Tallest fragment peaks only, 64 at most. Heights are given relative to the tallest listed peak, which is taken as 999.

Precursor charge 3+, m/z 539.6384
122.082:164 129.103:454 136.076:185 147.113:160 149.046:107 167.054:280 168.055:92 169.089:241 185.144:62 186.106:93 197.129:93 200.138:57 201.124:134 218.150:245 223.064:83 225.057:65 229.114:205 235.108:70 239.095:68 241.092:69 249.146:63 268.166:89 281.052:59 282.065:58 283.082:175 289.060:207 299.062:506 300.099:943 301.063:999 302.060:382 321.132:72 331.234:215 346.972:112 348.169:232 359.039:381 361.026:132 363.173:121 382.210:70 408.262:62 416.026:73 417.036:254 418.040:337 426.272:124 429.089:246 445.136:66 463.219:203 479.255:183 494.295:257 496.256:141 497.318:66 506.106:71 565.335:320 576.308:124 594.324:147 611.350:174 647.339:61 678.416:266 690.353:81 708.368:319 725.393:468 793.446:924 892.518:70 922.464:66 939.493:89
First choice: KTPVANNVDLAYLAK
Reliability: confident
Other contenders: none in contention
Modified residues: none
Chemical formula: C73H121N19O22
Calculated monoisotopic mass: 1615.8934 Da
Precursor mass error: +0.0 ppm
Explained intensity: 41%
Cleavages seen: 11 of 14
Peak annotations: {"y1-H2O": 129.103, "imm Y": 136.076, "y1": 147.113, "y2-H2O": 200.138, "y2-NH3": 201.124, "y2": 218.150, "internal-PVA": 268.166, "y3": 331.234, "internal-PVAN": 382.210, "b4-H2O": 408.262, "b4": 426.272, "internal-DLAY": 463.219, "y4": 494.295, "internal-PVANN": 496.256, "b5": 497.318, "y5": 565.335, "b6-NH3": 594.324, "b6": 611.350, "y6": 678.416, "b7-NH3": 708.368, "b7": 725.393, "y7": 793.446, "y8": 892.518, "b9-NH3": 922.464, "b9": 939.493}

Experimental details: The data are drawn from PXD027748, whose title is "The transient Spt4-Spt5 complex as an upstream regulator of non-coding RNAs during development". The sample was sourced from Paramecium tetraurelia. Sample conditions: material: whole-cell extract; time: beginning of sexual cycle (meiosis); medium: WGP medium, then starved; extract: anti-FLAG immunoprecipitate. Digestion enzyme: trypsin. The instrument was Q Exactive.